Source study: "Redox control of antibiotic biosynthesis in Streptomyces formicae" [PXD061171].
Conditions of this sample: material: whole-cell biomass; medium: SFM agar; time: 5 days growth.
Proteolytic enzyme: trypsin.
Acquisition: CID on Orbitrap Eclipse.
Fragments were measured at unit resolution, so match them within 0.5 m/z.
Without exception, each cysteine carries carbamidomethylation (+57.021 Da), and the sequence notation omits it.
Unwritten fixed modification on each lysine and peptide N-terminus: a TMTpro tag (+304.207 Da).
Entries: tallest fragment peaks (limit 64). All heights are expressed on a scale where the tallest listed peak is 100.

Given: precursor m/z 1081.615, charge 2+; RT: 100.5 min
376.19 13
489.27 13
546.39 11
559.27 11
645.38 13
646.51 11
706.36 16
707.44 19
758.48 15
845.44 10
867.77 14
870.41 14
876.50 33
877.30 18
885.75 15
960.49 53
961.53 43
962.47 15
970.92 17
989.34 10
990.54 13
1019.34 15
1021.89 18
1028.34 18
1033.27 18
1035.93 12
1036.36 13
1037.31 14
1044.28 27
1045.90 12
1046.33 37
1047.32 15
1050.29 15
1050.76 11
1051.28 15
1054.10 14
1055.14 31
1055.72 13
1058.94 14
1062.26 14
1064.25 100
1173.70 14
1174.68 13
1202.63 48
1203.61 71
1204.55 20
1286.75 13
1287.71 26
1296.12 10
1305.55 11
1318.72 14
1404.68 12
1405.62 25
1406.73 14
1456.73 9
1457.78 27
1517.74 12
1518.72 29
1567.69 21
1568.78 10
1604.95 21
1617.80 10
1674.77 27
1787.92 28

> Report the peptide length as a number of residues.
19 residues in total.

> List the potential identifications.
ALGVLSDGGVLGIFPEGTR [firm]

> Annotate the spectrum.
y5 559.27; y6 706.36; y8 876.50; y9 989.34; y12 1202.63; y14 1404.68; y15 1517.74; b1 376.19; b2 489.27; b3 546.39; b4 645.38; b5 758.48; b6 845.44; b7 960.49; b10 1173.70; b11 1286.75; b13 1456.73; b10 13C 1174.68

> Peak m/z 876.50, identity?
The peak at m/z 876.50 is the ion y8, which here means the last 8 residues (GIFPEGTR), charge 1+.

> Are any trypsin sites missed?
Count: 0.

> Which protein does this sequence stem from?
1-acyl-sn-glycerol-3-phosphate acyltransferase (KY5_1656c, A0A291Q5F7), residues 112 to 130.